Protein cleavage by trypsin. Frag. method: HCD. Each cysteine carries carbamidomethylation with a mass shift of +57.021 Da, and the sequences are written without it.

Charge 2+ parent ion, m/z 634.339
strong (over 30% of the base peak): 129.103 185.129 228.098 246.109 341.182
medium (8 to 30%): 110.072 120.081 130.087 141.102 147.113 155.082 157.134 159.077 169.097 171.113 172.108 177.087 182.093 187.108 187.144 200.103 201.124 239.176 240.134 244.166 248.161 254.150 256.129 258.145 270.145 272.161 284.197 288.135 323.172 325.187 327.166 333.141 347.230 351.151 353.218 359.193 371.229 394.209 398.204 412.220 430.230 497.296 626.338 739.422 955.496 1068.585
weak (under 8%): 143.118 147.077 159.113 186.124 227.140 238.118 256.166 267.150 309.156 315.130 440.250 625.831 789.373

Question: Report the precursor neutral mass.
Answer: 1266.663 Da, which is the difference m/z − 1.00728 multiplied by 2.

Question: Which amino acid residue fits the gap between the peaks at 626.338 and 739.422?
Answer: For a gap of 113.084, the match is leucine or isoleucine (L/I), with residue mass 113.084.

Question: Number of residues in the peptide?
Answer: Residues: 11.

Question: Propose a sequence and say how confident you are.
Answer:
  QALSEIEGRHK [0.90]

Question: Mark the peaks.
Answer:
  147.113 y1
  497.296 y4
  626.338 y5
  739.422 y6
  955.496 y8
  1068.585 y9
  200.103 b2
  129.103 y1-H2O
  130.087 y1-NH3
  182.093 b2-H2O
  172.108 a2
  625.831 precursor-NH3^2
  110.072 imm(H)

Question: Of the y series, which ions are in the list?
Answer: y1, y4, y5, y6, y8 and y9.